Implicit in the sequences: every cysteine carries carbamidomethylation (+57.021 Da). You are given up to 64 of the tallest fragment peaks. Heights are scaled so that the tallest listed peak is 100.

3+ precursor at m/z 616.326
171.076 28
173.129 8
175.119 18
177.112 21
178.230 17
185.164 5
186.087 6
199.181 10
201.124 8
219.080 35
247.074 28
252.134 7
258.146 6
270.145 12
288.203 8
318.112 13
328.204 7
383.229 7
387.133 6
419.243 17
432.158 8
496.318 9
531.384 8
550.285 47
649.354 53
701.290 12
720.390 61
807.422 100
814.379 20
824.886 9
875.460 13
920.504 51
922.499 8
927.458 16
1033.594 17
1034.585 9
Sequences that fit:
- DMANPTALLLSAVMMLR - 0.99
Monoisotopic mass: 1845.9515 Da
Backbone bonds with an ion: 13 of 16
Observed mass: 1845.956 Da
Residues whose order the peaks leave open: D1-M2, P5-A7
Assignments:
173.129	int(LS-CO)
175.119	y(1)
186.087	int(AN)
201.124	int(LS)
219.080	a(2)
247.074	b(2)
252.134	int(PTA-H2O)
258.146	int(SAV)
270.145	int(PTA)
288.203	y(2)
318.112	b(3)
383.229	int(PTAL)
419.243	y(3)
432.158	b(4)
550.285	y(4)
649.354	y(5)
701.290	b(7)
720.390	y(6)
807.422	y(7)
814.379	b(8)
920.504	y(8)
927.458	b(9)
1033.594	y(9)

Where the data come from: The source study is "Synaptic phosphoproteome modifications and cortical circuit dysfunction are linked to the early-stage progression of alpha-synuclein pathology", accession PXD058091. The sample was obtained from Mus musculus. Digestion of the proteins employed trypsin. The fragmentation method was HCD, and the measurements were made on Orbitrap Fusion Lumos.